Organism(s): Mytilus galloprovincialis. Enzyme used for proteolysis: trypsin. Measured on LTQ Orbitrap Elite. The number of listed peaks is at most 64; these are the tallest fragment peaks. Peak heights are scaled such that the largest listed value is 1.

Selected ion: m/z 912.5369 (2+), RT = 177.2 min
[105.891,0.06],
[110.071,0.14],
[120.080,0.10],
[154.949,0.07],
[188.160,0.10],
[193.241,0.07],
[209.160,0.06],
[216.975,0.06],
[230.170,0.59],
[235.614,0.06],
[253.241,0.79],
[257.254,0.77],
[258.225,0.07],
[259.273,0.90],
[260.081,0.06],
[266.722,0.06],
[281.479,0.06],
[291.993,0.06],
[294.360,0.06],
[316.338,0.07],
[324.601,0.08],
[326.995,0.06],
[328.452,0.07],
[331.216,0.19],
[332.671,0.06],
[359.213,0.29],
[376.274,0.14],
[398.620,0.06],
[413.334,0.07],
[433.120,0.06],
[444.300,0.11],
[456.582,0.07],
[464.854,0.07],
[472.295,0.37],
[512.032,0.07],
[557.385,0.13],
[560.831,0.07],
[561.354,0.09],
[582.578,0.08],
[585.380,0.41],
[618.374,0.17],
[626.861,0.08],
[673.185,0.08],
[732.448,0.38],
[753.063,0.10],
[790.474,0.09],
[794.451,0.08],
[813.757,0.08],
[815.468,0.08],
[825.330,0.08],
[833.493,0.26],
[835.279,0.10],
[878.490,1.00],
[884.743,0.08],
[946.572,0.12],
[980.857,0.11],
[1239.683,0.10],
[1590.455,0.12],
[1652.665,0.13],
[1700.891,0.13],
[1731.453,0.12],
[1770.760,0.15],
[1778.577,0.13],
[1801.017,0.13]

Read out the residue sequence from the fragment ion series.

The 2+ precursor ion, m/z 912.5369, has neutral mass 1823.059 Da.

From the C-terminus, the y series, with water plus one proton (19.018) as its origin:
y1 376.274: +357.256 = K(+229.16)
y3 561.354: +185.080 = tentatively A + N, or G + Q, order unknown
y4 618.374: +57.020 = G
y6 878.490: +260.116 = tentatively L/I + M(+15.99), or P + Y, order unknown
y ion 1239.683: +361.193 = a stretch that the mass alone does not identify
What is left from the last y ion to MH+: 584.38 = a stretch that the mass alone does not identify

Reading the b ions from the N-terminus, with a proton (1.007) as the start:
b1 359.213: +358.206 = E with the terminal +229.16
b2 472.295: +113.082 = L/I
b3 585.380: +113.085 = L/I
b4 732.448: +147.068 = F
b5 833.493: +101.045 = T
b6 946.572: +113.079 = L/I

Putting the steps together: (tmt)-ELLFTL[260.116 Da]G[185.080 Da]K(tmt). This is not a full sequence. Read L as L or I.

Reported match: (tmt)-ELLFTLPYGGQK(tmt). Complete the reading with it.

PY weighs 260.116, for the gap of 260.116.
GQ weighs 185.080, for the gap of 185.080.
Total: 1823.060 Da calculated, 1823.059 Da from the precursor.

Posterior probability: 99%
Annotation:
376.274 → y(1)
561.354 → y(3)
618.374 → y(4)
878.490 → y(6)
1239.683 → y(9)
359.213 → b(1)
472.295 → b(2)
585.380 → b(3)
732.448 → b(4)
833.493 → b(5)
946.572 → b(6)
331.216 → a(1)
444.300 → a(2)
557.385 → a(3)
120.080 → immonium F
230.170 → intact tag